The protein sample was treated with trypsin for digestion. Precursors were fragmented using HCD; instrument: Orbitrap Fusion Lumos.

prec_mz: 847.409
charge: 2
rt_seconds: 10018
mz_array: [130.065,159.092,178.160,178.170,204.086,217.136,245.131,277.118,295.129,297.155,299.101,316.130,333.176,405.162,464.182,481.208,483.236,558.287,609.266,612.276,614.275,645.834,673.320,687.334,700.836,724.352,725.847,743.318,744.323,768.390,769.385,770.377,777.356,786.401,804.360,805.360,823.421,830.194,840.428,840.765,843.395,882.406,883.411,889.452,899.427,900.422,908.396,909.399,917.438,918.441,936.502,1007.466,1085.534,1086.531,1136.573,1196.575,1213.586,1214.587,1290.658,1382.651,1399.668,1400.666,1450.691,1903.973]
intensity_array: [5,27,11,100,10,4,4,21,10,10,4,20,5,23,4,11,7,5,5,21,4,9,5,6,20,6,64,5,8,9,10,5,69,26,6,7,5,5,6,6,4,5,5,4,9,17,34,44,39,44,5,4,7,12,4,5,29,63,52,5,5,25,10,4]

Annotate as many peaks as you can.
y6 = 777.356, b9+i = 918.441, b9 = 917.438, y7 = 908.396, b12 = 1213.586, imm(W) = 159.092, b8 = 786.401, y2-H2O = 277.118, int(PAQWE) = 612.276, y3 = 481.208, int(PAQ) = 297.155, y2 = 295.129, b9-H2O = 899.427, b8-H2O = 768.390, b11 = 1085.534, int(PAQW) = 483.236, b7 = 687.334, b13 = 1399.668, y4 = 609.266, b6 = 558.287, b13-NH3 = 1382.651, y8 = 1007.466

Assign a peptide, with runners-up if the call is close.
ITGTNAEVMPAQWEF [good]

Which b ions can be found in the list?
b6, b7, b8, b9, b11, b12 and b13.